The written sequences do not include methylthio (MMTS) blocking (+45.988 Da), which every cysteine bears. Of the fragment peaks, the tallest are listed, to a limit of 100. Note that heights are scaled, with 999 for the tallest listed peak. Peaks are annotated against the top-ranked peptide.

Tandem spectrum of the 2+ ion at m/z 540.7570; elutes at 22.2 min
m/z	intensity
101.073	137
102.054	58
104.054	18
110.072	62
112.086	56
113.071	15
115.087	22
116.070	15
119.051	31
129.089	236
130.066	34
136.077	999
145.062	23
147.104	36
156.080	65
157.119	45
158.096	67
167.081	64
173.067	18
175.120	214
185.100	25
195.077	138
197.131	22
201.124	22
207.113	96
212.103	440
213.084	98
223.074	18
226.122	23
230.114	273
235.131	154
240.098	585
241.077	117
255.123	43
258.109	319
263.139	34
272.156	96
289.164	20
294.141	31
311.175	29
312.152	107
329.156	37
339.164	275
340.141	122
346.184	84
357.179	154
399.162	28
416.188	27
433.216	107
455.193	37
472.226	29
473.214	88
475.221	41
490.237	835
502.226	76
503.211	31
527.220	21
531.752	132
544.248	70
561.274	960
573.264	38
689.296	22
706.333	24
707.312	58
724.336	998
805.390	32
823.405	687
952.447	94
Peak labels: 102.054 Imm-E; 112.086 Imm-R-17; 136.077 Imm-Y; 145.062 internal GS; 175.120 y1; 230.114 a2; 240.098 b2-18; 258.109 b2; 263.139 internal VY; 289.164 y2; 329.156 y3-17; 339.164 b3-18; 346.184 y3; 357.179 b3; 416.188 y4-17; 433.216 y4; 472.226 y5-18; 473.214 y5-17; 490.237 y5; 502.226 b4-18; 503.211 b4-17; 531.752 precursor-18^2+; 544.248 y6-17; 561.274 y6; 573.264 b5-18; 706.333 y7-18; 707.312 y7-17; 724.336 y7; 805.390 y8-18; 823.405 y8; 952.447 y9
First choice: QEVYAGSGNR
Confidence in the match: confident
Explained intensity: 74% | Bonds covered: 9 of 9

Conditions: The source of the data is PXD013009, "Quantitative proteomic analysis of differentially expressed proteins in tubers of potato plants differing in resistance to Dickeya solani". Sample origin: Solanum tuberosum. Experimental condition: material: tuber tissue. For digestion, trypsin was used. For these measurements the instrument was Q Exactive.